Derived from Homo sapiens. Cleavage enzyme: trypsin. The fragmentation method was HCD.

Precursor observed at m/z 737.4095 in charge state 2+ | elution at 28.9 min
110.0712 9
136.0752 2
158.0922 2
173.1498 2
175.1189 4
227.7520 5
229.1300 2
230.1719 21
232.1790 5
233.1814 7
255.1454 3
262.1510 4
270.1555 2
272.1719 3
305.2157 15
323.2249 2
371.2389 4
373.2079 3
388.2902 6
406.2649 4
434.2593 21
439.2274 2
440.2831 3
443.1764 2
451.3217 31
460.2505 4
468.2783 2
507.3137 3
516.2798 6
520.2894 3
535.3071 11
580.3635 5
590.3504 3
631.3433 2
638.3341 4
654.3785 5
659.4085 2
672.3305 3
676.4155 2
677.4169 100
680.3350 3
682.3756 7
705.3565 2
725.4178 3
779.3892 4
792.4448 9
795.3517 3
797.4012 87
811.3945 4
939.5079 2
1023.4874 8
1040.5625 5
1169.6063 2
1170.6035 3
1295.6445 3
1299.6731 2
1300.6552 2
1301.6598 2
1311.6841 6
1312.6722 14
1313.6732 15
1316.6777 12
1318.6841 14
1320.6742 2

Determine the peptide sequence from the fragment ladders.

The precursor is at m/z 737.4095, its charge is 2+, and its neutral mass is 1472.804 Da.

y ions in order from the C-terminus, measured from water plus a proton (19.018):
y1 451.3217: +432.3039 = K(+304.21)
y2 580.3635: +129.0418 = E
y3 677.4169: +97.0534 = P
y4 792.4448: +115.0279 = D
y5 939.5079: +147.0631 = F
y6 1040.5625: +101.0546 = T
Gap between the last y ion and the whole peptide (MH+): 433.25 = E with the terminal +304.21

b series (read from the N-terminus; start 1.007, a proton):
b1 434.2593: +433.2520 = E with the terminal +304.21
b2 535.3071: +101.0478 = T
b3 682.3756: +147.0685 = F
b4 797.4012: +115.0256 = D
Difference between MH+ less water and the last b ion: 658.40 = an unread stretch

The matching peptide is [+304.2071]-ETFDPEK[+304.2071]; 1472.801 Da is its calculated mass.

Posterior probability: 0.99
Peak identities:
y1	451.32
y2	580.36
y3	677.42
y4	792.44
y5	939.51
y6	1040.56
b1	434.26
b2	535.31
b3	682.38
b4	797.40
y3-18	659.41
b4-18	779.39
a1	406.26
a2	507.31
a3	654.38
intact tag	305.22